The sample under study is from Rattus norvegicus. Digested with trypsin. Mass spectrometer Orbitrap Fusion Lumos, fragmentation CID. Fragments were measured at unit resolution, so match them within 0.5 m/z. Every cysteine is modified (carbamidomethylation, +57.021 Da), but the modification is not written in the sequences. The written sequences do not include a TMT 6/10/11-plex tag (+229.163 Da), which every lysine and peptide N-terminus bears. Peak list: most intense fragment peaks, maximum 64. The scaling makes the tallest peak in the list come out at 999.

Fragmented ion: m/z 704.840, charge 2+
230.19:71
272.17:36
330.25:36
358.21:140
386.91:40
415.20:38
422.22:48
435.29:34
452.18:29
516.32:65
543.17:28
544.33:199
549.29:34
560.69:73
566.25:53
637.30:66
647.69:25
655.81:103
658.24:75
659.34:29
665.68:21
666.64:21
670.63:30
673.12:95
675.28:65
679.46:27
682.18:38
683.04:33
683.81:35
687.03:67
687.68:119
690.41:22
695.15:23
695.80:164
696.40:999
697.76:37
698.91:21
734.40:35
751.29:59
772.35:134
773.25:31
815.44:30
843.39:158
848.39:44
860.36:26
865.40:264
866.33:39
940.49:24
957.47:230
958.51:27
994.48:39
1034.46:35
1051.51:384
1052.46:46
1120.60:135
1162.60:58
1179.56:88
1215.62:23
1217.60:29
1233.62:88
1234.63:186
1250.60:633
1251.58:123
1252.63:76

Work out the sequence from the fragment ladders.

Precursor m/z 704.840, charge 2+, neutral mass 1407.665 Da.

Beginning at water plus a proton (19.018), read the y ions from the C-terminus:
y 452.18: +433.16 = an unassigned stretch
y 566.25: +114.07 = N
y 637.30: +71.05 = A
y 751.29: +113.99 = N
y 865.40: +114.11 = N
y 994.48: +129.08 = E
y 1051.51: +57.03 = G
From the final y ion to the whole peptide (MH+): 357.16 = Q with the terminal +229.16

b series, reading in from the N-terminus, initial value a proton (1.007):
b1 358.21: +357.20 = Q with the terminal +229.16
b2 415.20: +56.99 = G
b3 544.33: +129.13 = E
b4 658.24: +113.91 = N
b5 772.35: +114.11 = N
b6 843.39: +71.04 = A
b7 957.47: +114.08 = N
b8 1120.60: +163.13 = Y
b9 1234.63: +114.03 = N
MH+ less water exceeds the last b ion by 156.03, corresponding to R

Match: QGENNANYNR, calculated mass 1407.669 Da.

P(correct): 99%
Fragment matches: {"452.18": "y3", "566.25": "y4", "637.30": "y5", "751.29": "y6", "865.40": "y7", "994.48": "y8", "1051.51": "y9", "358.21": "b1", "415.20": "b2", "544.33": "b3", "658.24": "b4", "772.35": "b5", "843.39": "b6", "957.47": "b7", "1120.60": "b8", "1234.63": "b9", "272.17": "y2-NH3", "435.29": "y3-NH3", "549.29": "y4-NH3", "734.40": "y6-NH3", "848.39": "y7-NH3", "1034.46": "y9-NH3", "940.49": "b7-NH3", "1217.60": "b9-NH3", "330.25": "a1", "516.32": "a3", "815.44": "a6", "695.80": "p-H2O(2+)", "659.34": "b4 M+1", "773.25": "b5 M+1", "866.33": "y7 M+1", "958.51": "b7 M+1", "1052.46": "y9 M+1"}